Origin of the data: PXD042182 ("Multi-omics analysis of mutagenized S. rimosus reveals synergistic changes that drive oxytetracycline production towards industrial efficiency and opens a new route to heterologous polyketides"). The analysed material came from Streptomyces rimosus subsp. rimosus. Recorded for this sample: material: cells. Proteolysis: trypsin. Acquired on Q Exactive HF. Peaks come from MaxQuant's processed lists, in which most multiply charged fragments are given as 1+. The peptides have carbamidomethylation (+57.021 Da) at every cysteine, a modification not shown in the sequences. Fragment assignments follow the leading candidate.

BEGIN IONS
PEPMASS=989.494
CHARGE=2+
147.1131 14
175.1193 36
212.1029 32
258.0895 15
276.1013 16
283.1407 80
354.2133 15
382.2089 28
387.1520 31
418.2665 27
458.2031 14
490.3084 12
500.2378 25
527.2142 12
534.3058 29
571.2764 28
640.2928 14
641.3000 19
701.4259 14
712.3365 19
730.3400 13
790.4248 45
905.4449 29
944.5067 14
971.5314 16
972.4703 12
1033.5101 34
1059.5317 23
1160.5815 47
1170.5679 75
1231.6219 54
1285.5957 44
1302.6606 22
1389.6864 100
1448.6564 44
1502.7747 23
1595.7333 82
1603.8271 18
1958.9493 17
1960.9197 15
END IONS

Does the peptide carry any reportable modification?
No modifications to list.

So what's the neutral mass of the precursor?
1976.973 Da = 2 × (m/z − 1.00728).

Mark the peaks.
- 147.1131: y1+
- 701.4259: y6+
- 944.5067: y8+
- 1059.5317: y9+
- 1160.5815: y10+
- 1231.6219: y11+
- 1302.6606: y12+
- 1389.6864: y13+
- 1502.7747: y14+
- 1603.8271: y15+
- 276.1013: b3+
- 258.0895: b3-H2O+
- 458.2031: b5-H2O+

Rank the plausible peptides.
1. GMSVTISAATDQDAEQILK (prob. 0.99)

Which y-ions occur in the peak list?
y1, y6, y8, y9, y10, y11, y12, y13, y14 and y15.

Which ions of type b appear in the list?
b3.

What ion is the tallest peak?
The peak at m/z 1389.6864 comes from y13+, that is, the last 13 residues (SAATDQDAEQILK), charge 1+.